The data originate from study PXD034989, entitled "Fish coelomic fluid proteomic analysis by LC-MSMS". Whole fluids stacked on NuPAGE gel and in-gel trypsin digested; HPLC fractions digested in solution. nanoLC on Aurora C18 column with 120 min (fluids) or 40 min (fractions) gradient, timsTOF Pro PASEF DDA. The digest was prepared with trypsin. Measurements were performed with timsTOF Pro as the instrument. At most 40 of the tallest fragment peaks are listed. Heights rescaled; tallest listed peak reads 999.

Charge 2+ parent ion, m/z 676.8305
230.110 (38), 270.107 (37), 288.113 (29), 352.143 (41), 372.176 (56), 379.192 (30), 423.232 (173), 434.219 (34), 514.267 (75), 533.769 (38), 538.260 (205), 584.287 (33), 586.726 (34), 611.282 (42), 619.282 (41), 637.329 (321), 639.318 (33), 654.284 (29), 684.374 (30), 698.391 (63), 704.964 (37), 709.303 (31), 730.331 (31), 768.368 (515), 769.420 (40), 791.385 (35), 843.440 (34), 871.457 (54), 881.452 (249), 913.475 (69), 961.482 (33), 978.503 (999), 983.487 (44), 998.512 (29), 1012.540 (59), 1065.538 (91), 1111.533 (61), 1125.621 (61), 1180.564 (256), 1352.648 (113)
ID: ATDSPLMVDTFR (uncertain) or ATDSPIMVDTFR (uncertain)
Leucine and isoleucine cannot be told apart here.
Measured neutral mass: 1351.646 Da
Fragment annotation, assuming the first: 270.107 [b3-H2O+], 423.232 [y3+], 538.260 [y4+], 637.329 [y5+], 768.368 [y6+], 881.452 [y7+], 961.482 [y8-NH3+], 978.503 [y8+], 1065.538 [y9+], 1180.564 [y10+], 1352.648 [prec+]